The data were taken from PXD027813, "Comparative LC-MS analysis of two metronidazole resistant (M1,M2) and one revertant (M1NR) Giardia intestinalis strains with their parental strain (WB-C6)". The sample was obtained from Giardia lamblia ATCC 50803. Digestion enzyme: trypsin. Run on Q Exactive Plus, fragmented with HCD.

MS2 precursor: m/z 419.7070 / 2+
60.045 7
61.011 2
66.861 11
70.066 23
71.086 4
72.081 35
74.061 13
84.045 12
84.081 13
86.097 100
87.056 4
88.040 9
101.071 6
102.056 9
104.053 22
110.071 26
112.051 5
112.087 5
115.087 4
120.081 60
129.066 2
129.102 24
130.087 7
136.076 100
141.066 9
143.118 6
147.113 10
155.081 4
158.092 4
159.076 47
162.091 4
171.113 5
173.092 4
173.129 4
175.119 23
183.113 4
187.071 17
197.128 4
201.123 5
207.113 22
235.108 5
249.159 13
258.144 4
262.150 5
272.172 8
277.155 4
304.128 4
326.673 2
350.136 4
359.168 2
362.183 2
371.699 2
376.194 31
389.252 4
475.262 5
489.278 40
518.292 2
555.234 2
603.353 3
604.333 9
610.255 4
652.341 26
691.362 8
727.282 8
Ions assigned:
- immonium S, 60.05
- immonium L/I, 86.10
- immonium N, 87.06
- a1, 88.04
- immonium R-NH3, 112.09
- immonium Y, 136.08
- y1-NH3, 158.09
- a2, 159.08
- y1, 175.12
- b2, 187.07
- internal AY-CO, 207.11
- internal AY, 235.11
- internal YI-CO, 249.16
- y2, 262.15
- internal YI, 277.16
- y5²⁺, 326.67
- b3, 350.14
- y3-NH3, 359.17
- y3, 376.19
- y4, 489.28
- y5, 652.34
Possible sequences:
  DAYINSR (confidence 98%)
Modified residues: none; Calculated mass: 837.3981 Da; Matched intensity: 54%; Bond coverage: 5 of 6; Protein: Uncharacterized protein (GL50803_0016648, A8BE31); Neutral mass: 837.399 Da; Residues whose order the peaks leave open: D1-A2